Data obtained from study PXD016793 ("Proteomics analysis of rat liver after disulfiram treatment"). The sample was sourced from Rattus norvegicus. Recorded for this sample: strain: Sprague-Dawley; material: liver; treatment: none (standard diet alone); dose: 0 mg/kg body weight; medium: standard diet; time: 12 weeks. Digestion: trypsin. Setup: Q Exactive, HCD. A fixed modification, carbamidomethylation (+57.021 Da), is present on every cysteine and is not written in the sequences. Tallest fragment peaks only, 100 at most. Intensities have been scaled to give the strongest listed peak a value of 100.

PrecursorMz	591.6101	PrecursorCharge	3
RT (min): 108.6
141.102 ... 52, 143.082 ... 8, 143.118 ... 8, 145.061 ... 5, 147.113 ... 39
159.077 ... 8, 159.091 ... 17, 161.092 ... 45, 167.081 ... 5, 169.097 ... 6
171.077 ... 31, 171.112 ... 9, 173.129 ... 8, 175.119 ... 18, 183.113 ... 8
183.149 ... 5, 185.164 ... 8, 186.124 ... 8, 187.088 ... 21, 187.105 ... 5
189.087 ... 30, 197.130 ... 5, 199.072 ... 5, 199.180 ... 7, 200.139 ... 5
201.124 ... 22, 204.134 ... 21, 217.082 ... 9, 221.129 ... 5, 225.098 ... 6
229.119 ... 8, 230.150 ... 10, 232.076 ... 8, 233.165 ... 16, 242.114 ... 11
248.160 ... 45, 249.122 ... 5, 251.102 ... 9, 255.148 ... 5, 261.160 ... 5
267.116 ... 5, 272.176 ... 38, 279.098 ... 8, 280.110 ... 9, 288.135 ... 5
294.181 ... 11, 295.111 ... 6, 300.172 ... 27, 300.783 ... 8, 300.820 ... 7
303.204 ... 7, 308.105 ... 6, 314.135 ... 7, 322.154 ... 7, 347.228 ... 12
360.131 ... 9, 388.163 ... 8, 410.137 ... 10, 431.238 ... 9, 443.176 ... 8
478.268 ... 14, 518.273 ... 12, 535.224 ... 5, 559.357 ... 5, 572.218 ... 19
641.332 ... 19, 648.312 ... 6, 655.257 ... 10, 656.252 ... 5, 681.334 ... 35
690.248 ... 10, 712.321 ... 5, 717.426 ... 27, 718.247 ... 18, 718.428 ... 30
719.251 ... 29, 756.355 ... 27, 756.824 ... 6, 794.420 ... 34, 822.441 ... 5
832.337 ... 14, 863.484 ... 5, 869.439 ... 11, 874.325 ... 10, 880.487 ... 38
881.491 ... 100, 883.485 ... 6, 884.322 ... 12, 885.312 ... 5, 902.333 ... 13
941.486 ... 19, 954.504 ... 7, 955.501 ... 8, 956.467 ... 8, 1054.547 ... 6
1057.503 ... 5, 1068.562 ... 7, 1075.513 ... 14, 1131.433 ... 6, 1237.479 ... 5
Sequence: PTDEEM(+15.99)LFIYSHFK (confident)
Modified residues: oxidation on M6
Elemental formula: C82H117N17O25S
Monoisotopic mass: 1771.8127 Da
Precursor mass error: -2.4 ppm
Bonds covered: 11 of 13
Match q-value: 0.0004
Precursor neutral mass: 1771.808 Da
Peak labels:
147.113: y1
171.112: a2
294.181: y2
314.135: b3
431.238: y3
443.176: b4
518.273: y4
572.218: b5
655.257: b6-CH4SO
681.334: y5
719.251: b6
794.420: y6
832.337: b7
941.486: y7